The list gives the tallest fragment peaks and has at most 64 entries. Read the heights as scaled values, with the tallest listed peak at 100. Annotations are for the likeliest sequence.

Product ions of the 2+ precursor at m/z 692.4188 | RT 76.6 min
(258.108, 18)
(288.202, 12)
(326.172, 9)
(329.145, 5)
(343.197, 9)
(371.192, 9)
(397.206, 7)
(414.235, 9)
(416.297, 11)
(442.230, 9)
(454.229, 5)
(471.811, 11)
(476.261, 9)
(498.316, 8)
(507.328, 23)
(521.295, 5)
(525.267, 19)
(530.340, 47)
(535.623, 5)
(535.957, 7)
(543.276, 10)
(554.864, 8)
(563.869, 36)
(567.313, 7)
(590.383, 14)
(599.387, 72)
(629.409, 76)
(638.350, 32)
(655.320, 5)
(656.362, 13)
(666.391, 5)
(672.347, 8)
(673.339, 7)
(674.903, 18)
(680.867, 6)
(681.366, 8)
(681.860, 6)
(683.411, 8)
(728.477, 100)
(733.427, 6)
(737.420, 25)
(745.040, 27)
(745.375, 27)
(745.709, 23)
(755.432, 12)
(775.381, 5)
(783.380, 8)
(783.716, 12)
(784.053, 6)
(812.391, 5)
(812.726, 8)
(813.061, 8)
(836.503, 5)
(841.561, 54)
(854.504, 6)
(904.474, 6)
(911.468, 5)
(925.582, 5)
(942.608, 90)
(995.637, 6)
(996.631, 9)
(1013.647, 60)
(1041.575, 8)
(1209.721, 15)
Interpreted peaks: 288.202 y2 +LR, 416.297 y3 +K, 530.340 y4 +N, 629.409 y5 +V, 728.477 y6 +V, 841.561 y7 +L, 942.608 y8 +T, 471.811 y8²⁺, 1013.647 y9 +A, 507.328 y9²⁺, 563.869 y10²⁺ +L, 599.387 y11²⁺ +A, 258.108 b3 +GEA, 371.192 b4 +L, 442.230 b5 +A, 543.276 b6 +T, 656.362 b7 +L, 755.432 b8 +V, 854.504 b9 +V, 1209.721 b12 +NKL, 925.582 y8-NH3, 995.637 y9-H2O, 554.864 y10-H2O²⁺, 590.383 y11-H2O²⁺, 525.267 b6-H2O, 638.350 b7-H2O, 737.420 b8-H2O, 343.197 a4, 414.235 a5, 683.411 precursor-H2O²⁺
Interpretation: GEALATLVVNKLR, probability 80% or GEALATLVVNKIR, probability 20%
These differ only by I and L, which have the same mass.

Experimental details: Digested with trypsin. How were the spectra acquired? On LTQ Orbitrap Velos, using CID.